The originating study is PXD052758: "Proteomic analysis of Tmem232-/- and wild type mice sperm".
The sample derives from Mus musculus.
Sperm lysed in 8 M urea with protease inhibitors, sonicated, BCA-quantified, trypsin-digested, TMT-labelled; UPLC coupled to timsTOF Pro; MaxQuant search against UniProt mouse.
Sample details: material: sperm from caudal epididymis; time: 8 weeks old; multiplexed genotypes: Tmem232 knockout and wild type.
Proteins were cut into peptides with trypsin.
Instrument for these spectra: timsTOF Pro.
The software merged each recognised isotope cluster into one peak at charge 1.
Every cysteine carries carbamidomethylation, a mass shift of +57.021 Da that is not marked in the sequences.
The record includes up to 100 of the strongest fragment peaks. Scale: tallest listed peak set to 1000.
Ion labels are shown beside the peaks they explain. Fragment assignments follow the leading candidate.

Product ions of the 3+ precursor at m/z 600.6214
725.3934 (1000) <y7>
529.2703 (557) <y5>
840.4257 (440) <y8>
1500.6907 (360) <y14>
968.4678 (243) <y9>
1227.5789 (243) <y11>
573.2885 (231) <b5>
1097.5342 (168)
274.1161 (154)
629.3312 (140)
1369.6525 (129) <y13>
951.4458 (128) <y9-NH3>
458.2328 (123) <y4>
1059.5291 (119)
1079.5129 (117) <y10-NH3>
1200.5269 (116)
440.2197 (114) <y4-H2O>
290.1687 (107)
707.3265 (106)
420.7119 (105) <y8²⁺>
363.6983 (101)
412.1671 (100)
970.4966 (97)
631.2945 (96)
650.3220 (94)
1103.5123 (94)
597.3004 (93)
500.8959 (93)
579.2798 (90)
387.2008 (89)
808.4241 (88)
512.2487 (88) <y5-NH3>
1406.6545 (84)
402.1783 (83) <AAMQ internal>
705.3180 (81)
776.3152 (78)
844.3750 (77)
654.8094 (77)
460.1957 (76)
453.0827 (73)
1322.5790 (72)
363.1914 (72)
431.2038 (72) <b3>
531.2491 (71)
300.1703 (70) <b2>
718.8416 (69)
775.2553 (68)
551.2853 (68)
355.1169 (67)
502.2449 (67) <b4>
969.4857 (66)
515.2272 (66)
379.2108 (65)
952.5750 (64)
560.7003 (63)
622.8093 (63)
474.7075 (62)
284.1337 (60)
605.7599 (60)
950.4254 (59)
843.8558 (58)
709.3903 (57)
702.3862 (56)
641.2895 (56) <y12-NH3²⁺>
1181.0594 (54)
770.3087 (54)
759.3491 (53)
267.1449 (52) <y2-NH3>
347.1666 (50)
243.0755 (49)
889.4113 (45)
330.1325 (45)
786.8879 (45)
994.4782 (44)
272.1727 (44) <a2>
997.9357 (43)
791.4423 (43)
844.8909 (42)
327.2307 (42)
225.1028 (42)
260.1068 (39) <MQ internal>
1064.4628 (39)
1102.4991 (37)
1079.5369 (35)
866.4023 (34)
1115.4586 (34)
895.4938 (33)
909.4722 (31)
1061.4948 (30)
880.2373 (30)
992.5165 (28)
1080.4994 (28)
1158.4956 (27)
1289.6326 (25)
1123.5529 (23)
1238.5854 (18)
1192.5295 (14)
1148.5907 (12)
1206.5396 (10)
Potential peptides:
* LWMAAMQQDPVASSHK (prob. 99%)
Mods: none
Elemental formula: C78H122N22O23S2
Calculated monoisotopic mass: 1798.8495 Da
Mass error: -3.9 ppm
Share of listed intensity explained: 47%
Cleavages seen: 9 of 15
Protein match: Glutathione S-transferase omega-1 (Gsto1, O09131)
Protein's organism: Mus musculus
Observed mass: 1798.842 Da